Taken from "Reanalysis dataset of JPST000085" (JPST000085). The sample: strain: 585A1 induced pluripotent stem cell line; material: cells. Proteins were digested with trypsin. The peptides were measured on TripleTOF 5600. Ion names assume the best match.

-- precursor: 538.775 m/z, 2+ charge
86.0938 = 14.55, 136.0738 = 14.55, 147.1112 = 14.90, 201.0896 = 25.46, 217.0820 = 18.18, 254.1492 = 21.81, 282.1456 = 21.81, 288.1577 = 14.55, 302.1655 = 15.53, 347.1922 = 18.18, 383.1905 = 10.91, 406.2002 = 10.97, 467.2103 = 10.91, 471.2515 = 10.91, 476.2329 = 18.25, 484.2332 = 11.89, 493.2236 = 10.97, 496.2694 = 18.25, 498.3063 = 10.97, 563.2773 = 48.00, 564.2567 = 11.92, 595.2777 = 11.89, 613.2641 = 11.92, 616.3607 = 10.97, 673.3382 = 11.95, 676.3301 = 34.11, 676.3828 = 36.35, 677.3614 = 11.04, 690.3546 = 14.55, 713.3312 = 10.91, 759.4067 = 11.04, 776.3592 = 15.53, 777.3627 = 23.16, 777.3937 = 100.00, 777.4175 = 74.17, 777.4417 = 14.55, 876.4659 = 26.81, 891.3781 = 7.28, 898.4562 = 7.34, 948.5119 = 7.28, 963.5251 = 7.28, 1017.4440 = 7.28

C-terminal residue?
K (lysine).

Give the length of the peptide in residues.
Residues: 10.

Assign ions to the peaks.
147.1112 (y1) | 347.1922 (y3) | 476.2329 (y4) | 563.2773 (y5) | 777.3937 (y7) | 876.4659 (y8) | 201.0896 (b2) | 282.1456 (b3-H2O) | 383.1905 (b4-H2O) | 496.2694 (b5-H2O) | 86.0938 (Imm-L/I)

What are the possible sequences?
[+42.0106]-ASVTLSEAEK
Certainty: 99%